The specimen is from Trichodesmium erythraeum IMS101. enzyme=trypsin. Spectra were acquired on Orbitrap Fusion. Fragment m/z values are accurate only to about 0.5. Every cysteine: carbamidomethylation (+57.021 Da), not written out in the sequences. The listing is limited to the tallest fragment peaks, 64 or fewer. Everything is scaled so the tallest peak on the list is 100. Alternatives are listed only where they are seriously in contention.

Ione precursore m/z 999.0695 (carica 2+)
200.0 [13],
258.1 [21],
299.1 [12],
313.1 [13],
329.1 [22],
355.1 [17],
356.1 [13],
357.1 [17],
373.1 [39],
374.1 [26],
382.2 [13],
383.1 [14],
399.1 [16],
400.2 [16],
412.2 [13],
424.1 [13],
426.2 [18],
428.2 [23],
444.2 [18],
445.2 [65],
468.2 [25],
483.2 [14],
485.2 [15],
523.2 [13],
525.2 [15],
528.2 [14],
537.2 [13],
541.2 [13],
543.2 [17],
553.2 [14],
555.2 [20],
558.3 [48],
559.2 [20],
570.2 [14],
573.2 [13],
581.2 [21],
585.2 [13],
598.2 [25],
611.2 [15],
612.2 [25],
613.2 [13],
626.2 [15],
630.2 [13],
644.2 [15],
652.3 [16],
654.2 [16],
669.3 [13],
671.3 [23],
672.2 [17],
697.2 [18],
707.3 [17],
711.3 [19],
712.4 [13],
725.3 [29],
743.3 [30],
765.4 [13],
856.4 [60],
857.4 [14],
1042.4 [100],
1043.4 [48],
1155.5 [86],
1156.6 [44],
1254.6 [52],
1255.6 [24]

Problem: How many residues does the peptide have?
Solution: 20 residues.

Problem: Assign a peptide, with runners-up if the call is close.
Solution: {"VASGLDSLVLGEGQILAQVK": "99%"}

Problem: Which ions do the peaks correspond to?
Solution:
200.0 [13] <unassigned>,
258.1 [21] <b3>,
299.1 [12] <unassigned>,
313.1 [13] <unassigned>,
329.1 [22] <unassigned>,
355.1 [17] <unassigned>,
356.1 [13] <unassigned>,
357.1 [17] <y3-NH3>,
373.1 [39] <unassigned>,
374.1 [26] <y3>,
382.2 [13] <unassigned>,
383.1 [14] <unassigned>,
399.1 [16] <unassigned>,
400.2 [16] <a5>,
412.2 [13] <unassigned>,
424.1 [13] <unassigned>,
426.2 [18] <unassigned>,
428.2 [23] <b5>,
444.2 [18] <unassigned>,
445.2 [65] <y4>,
468.2 [25] <unassigned>,
483.2 [14] <unassigned>,
485.2 [15] <unassigned>,
523.2 [13] <unassigned>,
525.2 [15] <b6-H2O>,
528.2 [14] <unassigned>,
537.2 [13] <unassigned>,
541.2 [13] <unassigned>,
543.2 [17] <b6>,
553.2 [14] <unassigned>,
555.2 [20] <unassigned>,
558.3 [48] <y5>,
559.2 [20] <y5 isotope>,
570.2 [14] <unassigned>,
573.2 [13] <unassigned>,
581.2 [21] <unassigned>,
585.2 [13] <unassigned>,
598.2 [25] <unassigned>,
611.2 [15] <unassigned>,
612.2 [25] <b7-H2O>,
613.2 [13] <b7-H2O isotope>,
626.2 [15] <unassigned>,
630.2 [13] <b7>,
644.2 [15] <unassigned>,
652.3 [16] <unassigned>,
654.2 [16] <unassigned>,
669.3 [13] <unassigned>,
671.3 [23] <y6>,
672.2 [17] <unassigned>,
697.2 [18] <unassigned>,
707.3 [17] <unassigned>,
711.3 [19] <unassigned>,
712.4 [13] <unassigned>,
725.3 [29] <b8-H2O>,
743.3 [30] <b8>,
765.4 [13] <unassigned>,
856.4 [60] <y8>,
857.4 [14] <y8 isotope>,
1042.4 [100] <y10>,
1043.4 [48] <y10 isotope>,
1155.5 [86] <y11>,
1156.6 [44] <y11 isotope>,
1254.6 [52] <y12>,
1255.6 [24] <y12 isotope>

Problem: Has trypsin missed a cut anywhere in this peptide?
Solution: Missed cleavages: none.

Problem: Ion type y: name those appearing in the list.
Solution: y3, y4, y5, y6, y8, y10, y11 and y12.

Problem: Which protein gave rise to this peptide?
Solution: Glutamyl-tRNA reductase (hemA, Q117I4), residues 103 to 122.

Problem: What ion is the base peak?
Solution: m/z: 1042.4 | Ion: y10 | Description: the last 10 residues (GEGQILAQVK), charge 1+